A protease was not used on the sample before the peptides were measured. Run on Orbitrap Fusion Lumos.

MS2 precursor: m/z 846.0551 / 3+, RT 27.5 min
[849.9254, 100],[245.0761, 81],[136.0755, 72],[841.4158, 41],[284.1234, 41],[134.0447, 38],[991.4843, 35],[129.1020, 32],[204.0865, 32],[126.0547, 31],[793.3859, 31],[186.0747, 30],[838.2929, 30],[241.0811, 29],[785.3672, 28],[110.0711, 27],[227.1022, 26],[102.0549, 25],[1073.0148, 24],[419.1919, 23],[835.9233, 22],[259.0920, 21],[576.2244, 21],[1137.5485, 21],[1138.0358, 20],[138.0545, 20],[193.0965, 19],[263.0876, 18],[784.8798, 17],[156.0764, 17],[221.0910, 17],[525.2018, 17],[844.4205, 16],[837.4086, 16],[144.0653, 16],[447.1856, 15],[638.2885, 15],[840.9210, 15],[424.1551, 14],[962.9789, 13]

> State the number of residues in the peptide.
Residue count: 22.

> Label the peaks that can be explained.
y1 134.0447; y2 263.0876; b4 424.1551; b5 525.2018; b6 638.2885; b7 785.3672; b14 2+ 793.3859; b15 2+ 849.9254; b17 2+ 962.9789; b18 2+ 991.4843; b19 2+ 1073.0148; b20 2+ 1137.5485; y2-H2O 245.0761; b14-NH3 2+ 784.8798; b15-H2O 2+ 840.9210; b15-NH3 2+ 841.4158; GY-CO internal 193.0965; GY internal 221.0910; PE internal 227.1022; EE-H2O internal 241.0811; EE internal 259.0920; PEG internal 284.1234; PEGY internal 447.1856; E immonium 102.0549; H immonium 110.0711; Y immonium 136.0755

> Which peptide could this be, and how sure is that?
1) DGNHTLFHNKHVNALPEGYEED | 0.99

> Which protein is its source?
Cytochrome c oxidase subunit 6A1, mitochondrial-like isoform X1 (LOC103509941, A0A1S4ECA7), residues 84 to 105.

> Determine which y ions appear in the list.
y1 and y2.

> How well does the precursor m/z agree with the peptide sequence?
Error in ppm: +0.8 (calculated m/z 846.0544).

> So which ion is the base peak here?
The m/z 849.9254 peak is b15 2+, meaning the first 15 residues (DGNHTLFHNKHVNAL), charge 2+.